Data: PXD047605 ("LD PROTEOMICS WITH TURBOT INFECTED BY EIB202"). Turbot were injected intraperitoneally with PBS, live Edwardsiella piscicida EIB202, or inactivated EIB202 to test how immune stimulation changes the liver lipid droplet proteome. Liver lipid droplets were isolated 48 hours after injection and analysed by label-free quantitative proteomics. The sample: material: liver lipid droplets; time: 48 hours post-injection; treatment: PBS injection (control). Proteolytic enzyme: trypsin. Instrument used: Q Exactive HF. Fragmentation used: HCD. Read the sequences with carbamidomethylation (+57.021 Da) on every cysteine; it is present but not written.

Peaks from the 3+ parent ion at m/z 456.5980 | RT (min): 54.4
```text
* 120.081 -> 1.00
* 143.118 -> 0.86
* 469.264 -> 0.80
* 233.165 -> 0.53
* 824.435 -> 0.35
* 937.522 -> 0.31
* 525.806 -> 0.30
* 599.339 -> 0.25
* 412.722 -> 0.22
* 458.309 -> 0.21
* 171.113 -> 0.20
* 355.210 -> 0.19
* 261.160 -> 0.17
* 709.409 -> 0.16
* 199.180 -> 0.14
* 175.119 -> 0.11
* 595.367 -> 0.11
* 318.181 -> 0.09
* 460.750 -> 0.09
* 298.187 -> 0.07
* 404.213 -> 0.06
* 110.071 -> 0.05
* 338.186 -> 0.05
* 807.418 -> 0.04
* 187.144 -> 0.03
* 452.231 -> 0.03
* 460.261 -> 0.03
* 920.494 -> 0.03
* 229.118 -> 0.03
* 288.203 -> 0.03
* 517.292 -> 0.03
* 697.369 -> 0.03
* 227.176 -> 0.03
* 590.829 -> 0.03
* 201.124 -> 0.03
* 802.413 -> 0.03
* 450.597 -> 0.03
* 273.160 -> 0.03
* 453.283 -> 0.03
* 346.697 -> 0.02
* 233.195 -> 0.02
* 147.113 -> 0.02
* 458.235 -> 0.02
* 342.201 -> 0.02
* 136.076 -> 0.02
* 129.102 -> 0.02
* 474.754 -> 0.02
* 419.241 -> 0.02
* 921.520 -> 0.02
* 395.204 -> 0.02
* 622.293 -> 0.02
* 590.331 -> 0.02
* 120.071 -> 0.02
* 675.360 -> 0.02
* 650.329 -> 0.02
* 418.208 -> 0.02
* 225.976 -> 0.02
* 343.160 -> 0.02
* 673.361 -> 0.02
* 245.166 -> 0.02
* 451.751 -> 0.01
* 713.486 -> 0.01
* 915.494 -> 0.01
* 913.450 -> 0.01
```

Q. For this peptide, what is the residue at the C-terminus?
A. Arginine, written R.

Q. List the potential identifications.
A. {"GLFIIDNHGILR": "99%"}

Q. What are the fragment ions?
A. 175.119 [y1] | 288.203 [y2] | 458.309 [y4] | 595.367 [y5] | 298.187 [y5²⁺] | 709.409 [y6] | 355.210 [y6²⁺] | 824.435 [y7] | 412.722 [y7²⁺] | 937.522 [y8] | 469.264 [y8²⁺] | 525.806 [y9²⁺] | 599.339 [y10²⁺] | 171.113 [b2] | 318.181 [b3] | 346.697 [y6-NH3²⁺] | 404.213 [y7-NH3²⁺] | 920.494 [y8-NH3] | 460.261 [y8-H2O²⁺] | 460.750 [y8-NH3²⁺] | 517.292 [y9-NH3²⁺] | 590.331 [y10-H2O²⁺] | 590.829 [y10-NH3²⁺] | 143.118 [a2] | 450.597 [p-H2O³⁺] | 199.180 [internal II-CO] | 201.124 [internal ID-CO] | 227.176 [internal II] | 229.118 [internal ID] | 233.165 [internal LF-CO] | 261.160 [internal LF] | 342.201 [internal IID] | 343.160 [internal IDN] | 110.071 [Imm-H] | 120.081 [Imm-F]